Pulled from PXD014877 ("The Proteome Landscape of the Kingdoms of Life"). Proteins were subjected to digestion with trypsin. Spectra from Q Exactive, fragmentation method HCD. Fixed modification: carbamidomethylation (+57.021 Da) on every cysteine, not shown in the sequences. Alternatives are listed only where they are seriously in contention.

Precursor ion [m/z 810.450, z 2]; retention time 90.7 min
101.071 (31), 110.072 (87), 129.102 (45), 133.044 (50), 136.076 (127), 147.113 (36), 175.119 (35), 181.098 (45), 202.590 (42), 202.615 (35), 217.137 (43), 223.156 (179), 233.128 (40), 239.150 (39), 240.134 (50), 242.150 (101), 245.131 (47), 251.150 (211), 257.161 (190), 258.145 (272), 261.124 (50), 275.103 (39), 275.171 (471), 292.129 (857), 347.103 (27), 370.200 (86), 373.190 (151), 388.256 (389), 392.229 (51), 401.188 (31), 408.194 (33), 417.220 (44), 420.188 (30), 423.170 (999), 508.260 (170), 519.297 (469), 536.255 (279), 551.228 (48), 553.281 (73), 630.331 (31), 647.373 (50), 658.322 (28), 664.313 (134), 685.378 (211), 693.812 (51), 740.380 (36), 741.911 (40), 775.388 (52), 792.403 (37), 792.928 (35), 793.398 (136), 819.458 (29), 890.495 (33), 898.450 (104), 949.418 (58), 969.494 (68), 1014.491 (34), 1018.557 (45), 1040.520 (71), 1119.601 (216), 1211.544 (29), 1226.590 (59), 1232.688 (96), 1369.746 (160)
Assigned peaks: 175.119: y1, 819.458: y7, 890.495: y8, 1018.557: y9, 1119.601: y10, 1232.688: y11, 1369.746: y12, 685.378: y12^2+, 741.911: y13^2+, 251.150: b2, 370.200: b3-H2O, 223.156: a2, 101.071: imm. Q, 110.072: imm. H
Putative peptide: HIHITQATEIITSR - near certain, 99%
Molecular formula: C70H118N22O22
Monoisotopic mass: 1618.8791 Da
Matched intensity: 19%
Backbone bonds with an ion: 8 of 13
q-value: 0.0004
Precursor neutral mass: 1618.885 Da